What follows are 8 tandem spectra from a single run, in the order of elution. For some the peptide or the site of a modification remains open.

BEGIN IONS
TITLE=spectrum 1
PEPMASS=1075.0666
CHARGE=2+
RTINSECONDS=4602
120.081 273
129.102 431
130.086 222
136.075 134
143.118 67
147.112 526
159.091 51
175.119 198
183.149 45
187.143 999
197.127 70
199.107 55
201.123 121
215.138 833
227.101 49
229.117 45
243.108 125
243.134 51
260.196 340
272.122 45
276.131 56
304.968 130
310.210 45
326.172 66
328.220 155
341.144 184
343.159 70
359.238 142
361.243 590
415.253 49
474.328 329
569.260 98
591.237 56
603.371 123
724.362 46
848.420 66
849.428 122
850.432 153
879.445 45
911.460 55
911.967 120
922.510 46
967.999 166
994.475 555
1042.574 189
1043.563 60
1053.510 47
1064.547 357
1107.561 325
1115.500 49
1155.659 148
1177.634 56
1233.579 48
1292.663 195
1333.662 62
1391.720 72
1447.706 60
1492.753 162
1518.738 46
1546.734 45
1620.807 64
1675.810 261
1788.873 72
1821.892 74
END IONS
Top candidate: TILSNQTVDIPENVEITLK, carrying a sodium ion in place of a proton (+21.982 Da) at an undetermined site
Chance of being right: 0.90
Interpreted peaks: 129.102 = y(1)-H2O, 130.086 = y(1)-NH3, 147.112 = y(1), 187.143 = a(2), 197.127 = b(2)-H2O, 199.107 = internal-PE-CO, 201.123 = internal-LS, 215.138 = b(2), 227.101 = internal-PE, 229.117 = internal-VE, 243.108 = internal-NQ, 243.134 = internal-EI, 260.196 = y(2), 310.210 = b(3)-H2O, 328.220 = b(3), 341.144 = internal-PEN, 343.159 = internal-ENV, 361.243 = y(3), 415.253 = b(4), 474.328 = y(4), 603.371 = y(5), 911.460 = y(16)(2+), 911.967 = y(16)(2+) M+1, 967.999 = y(17)(2+), 994.475 = b(9), 1042.574 = y(9), 1107.561 = b(10), 1155.659 = y(10), 1292.663 = y(11), 1333.662 = b(12), 1391.720 = y(12), 1447.706 = b(13), 1675.810 = b(15), 1788.873 = b(16), 1821.892 = y(16)

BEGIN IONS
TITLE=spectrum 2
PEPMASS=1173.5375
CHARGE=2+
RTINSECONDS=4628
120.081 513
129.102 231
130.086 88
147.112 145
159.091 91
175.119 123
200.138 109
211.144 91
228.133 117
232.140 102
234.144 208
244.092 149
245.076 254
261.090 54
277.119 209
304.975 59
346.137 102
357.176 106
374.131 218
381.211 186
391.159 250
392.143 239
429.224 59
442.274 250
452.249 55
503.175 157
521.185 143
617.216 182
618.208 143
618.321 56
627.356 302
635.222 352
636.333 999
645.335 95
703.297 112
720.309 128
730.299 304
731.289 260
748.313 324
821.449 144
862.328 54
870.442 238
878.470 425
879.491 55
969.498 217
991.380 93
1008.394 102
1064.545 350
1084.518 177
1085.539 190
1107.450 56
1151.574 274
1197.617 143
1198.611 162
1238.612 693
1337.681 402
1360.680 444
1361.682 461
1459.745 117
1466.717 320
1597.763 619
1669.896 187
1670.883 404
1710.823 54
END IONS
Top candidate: EDFENIMEVSSWGGKPSAFSK at M+1
Chance of being right: 0.99
Taxon: Mus musculus; Residues the ladder does not order: E1-D2, G14-K15, P16-S17
Interpreted peaks: 120.081 = imm F, 129.102 = y(1)-H2O, 130.086 = y(1)-NH3, 147.112 = y(1), 159.091 = imm W, 200.138 = internal-NI-CO, 228.133 = internal-NI, 234.144 = y(2), 244.092 = internal-EN, 245.076 = b(2), 261.090 = internal-ME, 277.119 = internal-FE, 357.176 = internal-ENI, 374.131 = b(3)-H2O, 381.211 = y(3), 391.159 = internal-FEN, 392.143 = b(3), 429.224 = internal-WGGK, 452.249 = y(4), 503.175 = b(4)-H2O, 521.185 = b(4), 617.216 = b(5)-H2O, 618.208 = b(5)-NH3, 618.321 = y(6)-H2O, 635.222 = b(5), 636.333 = y(6), 730.299 = b(6)-H2O, 731.289 = b(6)-NH3, 748.313 = b(6), 821.449 = y(8), 862.328 = b(7)-NH3, 878.470 = y(9), 1008.394 = b(8), 1064.545 = y(10), 1151.574 = y(11), 1238.612 = y(12), 1337.681 = y(13), 1466.717 = y(14), 1597.763 = y(15)

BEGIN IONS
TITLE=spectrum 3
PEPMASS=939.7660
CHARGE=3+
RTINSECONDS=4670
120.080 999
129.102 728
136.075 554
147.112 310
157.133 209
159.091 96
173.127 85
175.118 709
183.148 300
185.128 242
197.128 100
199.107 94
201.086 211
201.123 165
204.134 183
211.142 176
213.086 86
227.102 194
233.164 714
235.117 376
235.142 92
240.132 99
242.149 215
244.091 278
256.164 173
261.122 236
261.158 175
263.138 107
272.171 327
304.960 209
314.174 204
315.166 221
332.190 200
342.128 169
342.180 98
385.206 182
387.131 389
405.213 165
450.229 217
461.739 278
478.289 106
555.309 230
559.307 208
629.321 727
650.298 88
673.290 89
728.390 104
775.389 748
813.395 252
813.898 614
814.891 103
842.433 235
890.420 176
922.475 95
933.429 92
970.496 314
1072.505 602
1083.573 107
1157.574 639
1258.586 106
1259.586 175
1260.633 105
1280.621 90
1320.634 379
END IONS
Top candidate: C(cam)PEGTKPMLIFAGDDFDVTEDFRR at M+1
Chance of being right: 0.85
Taxon: Mus musculus; Residues the ladder does not order: C1-E3, G4-K6, P7-D14, D15-D17, V18-D21, F22-R23
Interpreted peaks: 120.080 = imm F, 175.118 = y(1), 244.091 = internal-AGD, 387.131 = b(3), 461.739 = y(7)(2+), 478.289 = y(3), 650.298 = y(10)(2+), 673.290 = b(6), 922.475 = y(7), 933.429 = parent-H2O(3+), 1072.505 = y(18)(2+)

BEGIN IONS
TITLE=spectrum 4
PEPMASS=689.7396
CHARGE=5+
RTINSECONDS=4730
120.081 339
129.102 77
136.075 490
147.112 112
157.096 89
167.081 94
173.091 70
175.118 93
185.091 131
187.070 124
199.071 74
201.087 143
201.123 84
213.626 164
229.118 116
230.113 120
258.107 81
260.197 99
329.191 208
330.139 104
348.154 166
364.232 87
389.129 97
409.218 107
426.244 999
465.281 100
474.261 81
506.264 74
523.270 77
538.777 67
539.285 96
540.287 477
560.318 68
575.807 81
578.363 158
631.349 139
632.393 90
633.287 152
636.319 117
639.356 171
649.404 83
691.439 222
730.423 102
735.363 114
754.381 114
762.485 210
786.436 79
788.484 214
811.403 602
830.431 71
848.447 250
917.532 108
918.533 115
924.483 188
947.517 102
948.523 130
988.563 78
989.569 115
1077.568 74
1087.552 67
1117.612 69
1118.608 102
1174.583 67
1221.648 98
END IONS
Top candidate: ILHTLLASGEDALDFTQESEPSYIGDVNPPGR at M+3
Chance of being right: 0.98
Taxon: Mus musculus; Residues the ladder does not order: I1-H3, L6-A7, S8-D11, L13-E20, P30-G31
Interpreted peaks: 120.081 = imm F, 136.075 = imm Y, 157.096 = internal-PS-CO, 167.081 = internal-PS-H2O, 175.118 = y(1), 185.091 = internal-PS, 187.070 = internal-GE, 201.123 = internal-LD-CO, 213.626 = y(4)(2+), 229.118 = internal-LD, 230.113 = internal-TQ, 258.107 = internal-QE, 329.191 = y(3), 348.154 = internal-PSY, 364.232 = b(3), 389.129 = internal-SGED, 409.218 = y(4)-NH3, 426.244 = y(4), 465.281 = b(4), 540.287 = y(5), 575.807 = b(11)(2+), 578.363 = b(5), 633.287 = internal-PSYIGD, 636.319 = y(12)(2+), 639.356 = y(6), 754.381 = y(7), 762.485 = b(7), 811.403 = y(8), 924.483 = y(9), 1087.552 = y(10), 1174.583 = y(11), 1221.648 = b(12)

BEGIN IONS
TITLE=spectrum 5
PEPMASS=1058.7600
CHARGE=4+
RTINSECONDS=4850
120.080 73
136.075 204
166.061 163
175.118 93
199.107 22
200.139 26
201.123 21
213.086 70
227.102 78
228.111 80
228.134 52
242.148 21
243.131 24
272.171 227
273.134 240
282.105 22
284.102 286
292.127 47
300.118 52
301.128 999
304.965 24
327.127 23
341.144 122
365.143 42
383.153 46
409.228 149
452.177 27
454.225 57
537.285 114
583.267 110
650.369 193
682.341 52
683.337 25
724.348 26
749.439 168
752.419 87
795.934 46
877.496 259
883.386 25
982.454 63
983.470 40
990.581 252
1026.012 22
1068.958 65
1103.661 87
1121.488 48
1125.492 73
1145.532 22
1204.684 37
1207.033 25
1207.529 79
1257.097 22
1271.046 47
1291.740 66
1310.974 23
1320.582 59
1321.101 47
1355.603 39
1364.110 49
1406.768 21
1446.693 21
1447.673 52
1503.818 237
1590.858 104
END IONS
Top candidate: YHPENLEVYFEDEDRAELYQVSPDSTLLQVLQHPR at M+2
Chance of being right: 0.99
Taxon: Mus musculus; Residues the ladder does not order: Y1-H2, P3-E7, F10-E17, S25-T26
Interpreted peaks: 120.080 = imm F, 136.075 = imm Y, 175.118 = y(1), 199.107 = internal-PE-CO, 200.139 = internal-NL-CO, 213.086 = internal-PD, 227.102 = internal-PE, 228.134 = internal-NL, 242.148 = internal-LQ, 243.131 = internal-LE, 272.171 = y(2), 273.134 = a(2), 282.105 = internal-SPD-H2O, 292.127 = internal-YQ, 300.118 = internal-SPD, 301.128 = b(2), 341.144 = internal-PEN, 409.228 = y(3), 454.225 = internal-PENL, 537.285 = y(4), 583.267 = internal-PENLE, 650.369 = y(5), 682.341 = internal-PENLEV, 749.439 = y(6), 752.419 = y(13)(2+), 795.934 = y(14)(2+), 877.496 = y(7), 883.386 = b(7), 982.454 = b(8), 990.581 = y(8), 1068.958 = b(17)(2+), 1103.661 = y(9), 1125.492 = b(18)(2+), 1145.532 = b(9), 1207.033 = b(19)(2+), 1207.529 = b(19)(2+) M+1, 1271.046 = b(20)(2+), 1291.740 = y(11), 1320.582 = b(21)(2+), 1355.603 = b(22)-NH3(2+), 1364.110 = b(22)(2+), 1406.768 = y(12), 1503.818 = y(13), 1590.858 = y(14)

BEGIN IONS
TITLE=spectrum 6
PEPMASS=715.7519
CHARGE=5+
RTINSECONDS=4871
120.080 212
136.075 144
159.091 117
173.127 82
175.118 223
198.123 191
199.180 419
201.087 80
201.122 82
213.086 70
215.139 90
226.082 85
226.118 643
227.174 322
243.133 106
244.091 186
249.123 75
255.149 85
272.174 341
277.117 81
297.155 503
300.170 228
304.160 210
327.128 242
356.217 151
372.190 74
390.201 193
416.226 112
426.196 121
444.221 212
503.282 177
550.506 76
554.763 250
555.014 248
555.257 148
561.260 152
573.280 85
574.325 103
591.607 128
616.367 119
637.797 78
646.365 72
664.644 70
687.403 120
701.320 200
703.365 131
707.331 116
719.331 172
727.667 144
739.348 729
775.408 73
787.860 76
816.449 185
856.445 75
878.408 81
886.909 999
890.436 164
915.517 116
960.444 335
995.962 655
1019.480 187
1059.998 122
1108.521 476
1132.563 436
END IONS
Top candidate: ILEFLAEVNETVPQAFPTHYEEALRDQEER at M+1
Chance of being right: 0.98
Taxon: Mus musculus; Residues the ladder does not order: N9-V12, P17-T18, E22-D26, Q27-E28
Interpreted peaks: 120.080 = imm F, 136.075 = imm Y, 173.127 = internal-TV-CO, 175.118 = y(1), 198.123 = internal-PQ-CO, 199.180 = a(2), 201.087 = internal-AE, 201.122 = internal-TV, 215.139 = internal-LE-CO, 226.082 = internal-NE-H2O, 226.118 = internal-PQ, 227.174 = b(2), 243.133 = internal-LE, 244.091 = internal-NE, 249.123 = internal-EF-CO, 277.117 = internal-EF, 297.155 = internal-PQA, 304.160 = y(2), 356.217 = b(3), 372.190 = internal-LEF-H2O, 390.201 = internal-LEF, 444.221 = internal-PQAF, 503.282 = b(4), 561.260 = y(4), 573.280 = y(9)(2+), 591.607 = y(14)(3+), 616.367 = b(5), 637.797 = y(10)(2+), 687.403 = b(6), 719.331 = y(11)(2+), 739.348 = y(18)(3+), 787.860 = y(12)(2+), 816.449 = b(7), 886.909 = y(14)(2+), 915.517 = b(8), 960.444 = y(15)(2+), 995.962 = y(16)(2+), 1059.998 = y(17)(2+), 1108.521 = y(18)(2+)

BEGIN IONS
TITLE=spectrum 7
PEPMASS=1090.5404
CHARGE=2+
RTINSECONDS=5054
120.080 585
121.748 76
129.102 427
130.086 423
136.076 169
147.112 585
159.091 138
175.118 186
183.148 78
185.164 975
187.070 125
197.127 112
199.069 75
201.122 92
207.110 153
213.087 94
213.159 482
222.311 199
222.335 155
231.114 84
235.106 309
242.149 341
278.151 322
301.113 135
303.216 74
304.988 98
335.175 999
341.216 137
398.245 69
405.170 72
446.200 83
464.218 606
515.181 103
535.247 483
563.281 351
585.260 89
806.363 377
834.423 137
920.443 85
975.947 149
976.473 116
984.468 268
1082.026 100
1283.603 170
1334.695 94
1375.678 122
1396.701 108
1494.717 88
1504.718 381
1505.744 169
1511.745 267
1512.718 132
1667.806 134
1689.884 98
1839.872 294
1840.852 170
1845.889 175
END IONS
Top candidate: VIQGDGVDINTLQEIVEGMK with a sodium ion in place of a proton (+21.982 Da); the site is not settled
Chance of being right: 0.90
Taxon: Mus musculus
Interpreted peaks: 129.102 = y(1)-H2O, 130.086 = y(1)-NH3, 147.112 = y(1), 185.164 = a(2), 187.070 = internal-EG, 213.159 = b(2), 242.149 = internal-IQ, 278.151 = y(2), 301.113 = internal-QGD, 335.175 = y(3), 341.216 = b(3), 398.245 = b(4), 446.200 = y(4)-H2O, 464.218 = y(4), 563.281 = y(5), 834.423 = y(15)(2+), 920.443 = y(17)(2+), 975.947 = y(18)-NH3(2+), 984.468 = y(18)(2+), 1082.026 = parent-NH3(2+), 1283.603 = y(11), 1396.701 = y(12), 1494.717 = y(13)-NH3, 1504.718 = b(14), 1511.745 = y(13), 1667.806 = y(15), 1839.872 = y(17), 1845.889 = b(17)

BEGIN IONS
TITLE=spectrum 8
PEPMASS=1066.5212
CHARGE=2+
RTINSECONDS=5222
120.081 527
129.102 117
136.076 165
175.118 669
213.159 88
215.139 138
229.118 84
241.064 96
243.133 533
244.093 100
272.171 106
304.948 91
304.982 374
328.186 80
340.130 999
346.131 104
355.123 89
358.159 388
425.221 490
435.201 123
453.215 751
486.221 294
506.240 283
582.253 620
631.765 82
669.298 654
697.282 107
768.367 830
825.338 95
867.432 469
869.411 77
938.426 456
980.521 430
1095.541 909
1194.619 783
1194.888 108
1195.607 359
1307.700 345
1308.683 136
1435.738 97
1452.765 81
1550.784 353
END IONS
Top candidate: C(pyrocam)PVLEDQLVDLVVYAMER
Chance of being right: 0.75
Interpreted peaks: 136.076 = imm Y, 175.118 = y(1), 213.159 = internal-VL, 215.139 = internal-LE-CO, 229.118 = internal-DL, 241.064 = b(2), 243.133 = internal-LE, 244.093 = internal-DQ, 328.186 = internal-LVD, 340.130 = b(3), 358.159 = internal-LED, 425.221 = a(4), 435.201 = y(3), 453.215 = b(4), 486.221 = internal-LEDQ, 506.240 = y(4), 582.253 = b(5), 669.298 = y(5), 697.282 = b(6), 768.367 = y(6), 825.338 = b(7), 867.432 = y(7), 938.426 = b(8), 980.521 = y(8), 1095.541 = y(9), 1194.619 = y(10), 1307.700 = y(11), 1435.738 = y(12), 1550.784 = y(13)

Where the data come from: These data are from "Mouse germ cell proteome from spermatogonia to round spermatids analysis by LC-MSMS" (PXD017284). This one is from Mus musculus. Sample conditions: material: male germ cells; fraction: fraction 2. Enzyme used for proteolysis: trypsin. Fragmentation: HCD; instrument: Q Exactive HF.